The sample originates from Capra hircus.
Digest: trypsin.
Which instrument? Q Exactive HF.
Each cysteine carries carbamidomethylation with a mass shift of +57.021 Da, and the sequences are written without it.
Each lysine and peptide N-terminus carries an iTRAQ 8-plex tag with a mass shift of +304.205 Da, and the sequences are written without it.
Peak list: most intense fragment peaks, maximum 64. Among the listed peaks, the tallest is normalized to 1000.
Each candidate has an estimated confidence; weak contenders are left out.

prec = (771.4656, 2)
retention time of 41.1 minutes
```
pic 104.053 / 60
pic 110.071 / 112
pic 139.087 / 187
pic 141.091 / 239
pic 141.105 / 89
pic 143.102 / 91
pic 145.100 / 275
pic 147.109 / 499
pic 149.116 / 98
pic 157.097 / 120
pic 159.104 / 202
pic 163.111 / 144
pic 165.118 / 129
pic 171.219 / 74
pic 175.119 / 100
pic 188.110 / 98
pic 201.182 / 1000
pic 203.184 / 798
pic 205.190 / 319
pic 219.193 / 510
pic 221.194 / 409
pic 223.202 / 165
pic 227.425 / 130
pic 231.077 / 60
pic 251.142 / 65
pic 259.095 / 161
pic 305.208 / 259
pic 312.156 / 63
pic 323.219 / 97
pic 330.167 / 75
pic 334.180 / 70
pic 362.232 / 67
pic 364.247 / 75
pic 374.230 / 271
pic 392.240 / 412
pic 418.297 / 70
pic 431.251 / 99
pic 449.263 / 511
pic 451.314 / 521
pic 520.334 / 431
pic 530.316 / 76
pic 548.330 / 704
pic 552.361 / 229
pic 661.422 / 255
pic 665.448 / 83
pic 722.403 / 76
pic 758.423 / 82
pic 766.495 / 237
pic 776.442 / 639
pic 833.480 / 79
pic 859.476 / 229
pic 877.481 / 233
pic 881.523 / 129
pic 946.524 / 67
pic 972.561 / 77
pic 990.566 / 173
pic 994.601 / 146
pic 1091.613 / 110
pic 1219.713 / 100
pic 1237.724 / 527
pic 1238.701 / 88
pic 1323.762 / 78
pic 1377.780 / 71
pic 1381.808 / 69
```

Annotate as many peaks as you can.
y1 = 451.314, y2 = 552.361, y3 = 665.448, y4 = 766.495, y5 = 881.523, y6 = 994.601, b1 = 392.240, b2 = 449.263, b3 = 548.330, b4 = 661.422, b5 = 776.442, b6 = 877.481, b7 = 990.566, b8 = 1091.613, b2-H2O = 431.251, b3-H2O = 530.316, b5-H2O = 758.423, b6-H2O = 859.476, b7-H2O = 972.561, a1 = 364.247, a3 = 520.334, cleaved tag = 305.208

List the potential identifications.
SGVLDTLTK 99%

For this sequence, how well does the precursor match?
m/z calculated: 771.4716. Resulting error: -7.7 ppm.

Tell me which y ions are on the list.
y1, y2, y3, y4, y5 and y6.

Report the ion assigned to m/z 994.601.
The signal at m/z 994.601 corresponds to y6, namely the last 6 residues (LDTLTK), charge 1+.